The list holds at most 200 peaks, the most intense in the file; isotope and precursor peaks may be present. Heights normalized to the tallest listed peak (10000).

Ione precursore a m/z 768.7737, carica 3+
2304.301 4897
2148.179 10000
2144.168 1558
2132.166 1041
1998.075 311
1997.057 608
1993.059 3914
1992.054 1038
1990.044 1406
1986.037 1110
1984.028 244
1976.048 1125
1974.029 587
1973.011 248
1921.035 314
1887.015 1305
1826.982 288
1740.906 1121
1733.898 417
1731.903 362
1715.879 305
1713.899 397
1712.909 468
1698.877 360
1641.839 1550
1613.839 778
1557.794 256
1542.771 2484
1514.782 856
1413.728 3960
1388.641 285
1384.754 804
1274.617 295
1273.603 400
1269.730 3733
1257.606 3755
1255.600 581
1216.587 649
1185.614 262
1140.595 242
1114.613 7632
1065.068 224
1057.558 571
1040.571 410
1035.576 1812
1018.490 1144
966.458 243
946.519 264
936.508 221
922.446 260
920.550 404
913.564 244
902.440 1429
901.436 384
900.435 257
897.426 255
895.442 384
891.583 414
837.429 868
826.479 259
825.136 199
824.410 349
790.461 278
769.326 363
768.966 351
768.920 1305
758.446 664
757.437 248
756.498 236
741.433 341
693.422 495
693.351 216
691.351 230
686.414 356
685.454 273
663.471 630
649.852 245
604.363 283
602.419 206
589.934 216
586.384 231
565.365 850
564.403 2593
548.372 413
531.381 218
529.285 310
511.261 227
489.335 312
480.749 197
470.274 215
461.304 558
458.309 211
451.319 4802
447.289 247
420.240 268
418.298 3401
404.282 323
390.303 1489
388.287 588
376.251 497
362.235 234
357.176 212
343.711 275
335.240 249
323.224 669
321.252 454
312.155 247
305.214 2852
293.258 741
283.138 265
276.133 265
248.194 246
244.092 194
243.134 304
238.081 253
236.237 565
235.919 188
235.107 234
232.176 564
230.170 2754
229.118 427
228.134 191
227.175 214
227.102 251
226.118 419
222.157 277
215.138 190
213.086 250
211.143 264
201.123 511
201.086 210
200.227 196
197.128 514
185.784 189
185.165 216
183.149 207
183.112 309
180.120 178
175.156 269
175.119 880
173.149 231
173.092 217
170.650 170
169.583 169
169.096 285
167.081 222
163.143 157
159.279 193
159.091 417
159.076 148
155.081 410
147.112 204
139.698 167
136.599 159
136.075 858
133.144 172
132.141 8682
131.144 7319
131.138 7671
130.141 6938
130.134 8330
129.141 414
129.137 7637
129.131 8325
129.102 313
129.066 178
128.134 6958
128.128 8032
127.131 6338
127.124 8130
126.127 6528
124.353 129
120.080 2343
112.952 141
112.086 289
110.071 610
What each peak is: 120.080 immonium F | 126.127 reporter ion | 127.124 reporter ion | 127.131 reporter ion | 128.128 reporter ion | 128.134 reporter ion | 129.131 reporter ion | 129.137 reporter ion | 129.141 reporter ion | 130.134 reporter ion | 130.141 reporter ion | 131.138 reporter ion | 131.144 reporter ion | 132.141 reporter ion | 133.144 reporter ion | 305.214 tag ion | 357.176 internal GALD | 390.303 a1+ | 418.298 b1+ | 451.319 y1+ | 564.403 y2+ | 565.365 b2+ | 663.471 y3+ | 693.422 b3+ | 891.583 y5+ | 920.550 b5+ | 1057.558 b6+ | 1185.614 b8+ | 1384.754 y10+ | 1413.728 b10+ | 1514.782 a11+ | 1542.771 b11+ | 1613.839 a12+ | 1641.839 b12+ | 1712.909 a13+ | 1713.899 a13+ isotope | 1740.906 b13+ | 1887.015 y14+ | 2304.301 parent+
Likeliest peptide: (tmtpro)-IFQNLDGALDEVVLK(tmtpro) with a sodium ion in place of a proton (+21.982 Da); the site is not settled
Posterior probability: 90%
Measured neutral mass: 2303.299 Da

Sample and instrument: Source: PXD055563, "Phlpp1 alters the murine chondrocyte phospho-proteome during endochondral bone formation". organism=Mus musculus. Experimental condition: material: chondrocytes; extract: total protein (unenriched); fraction: 09. Enzyme: trypsin. Measured on Orbitrap Fusion Lumos.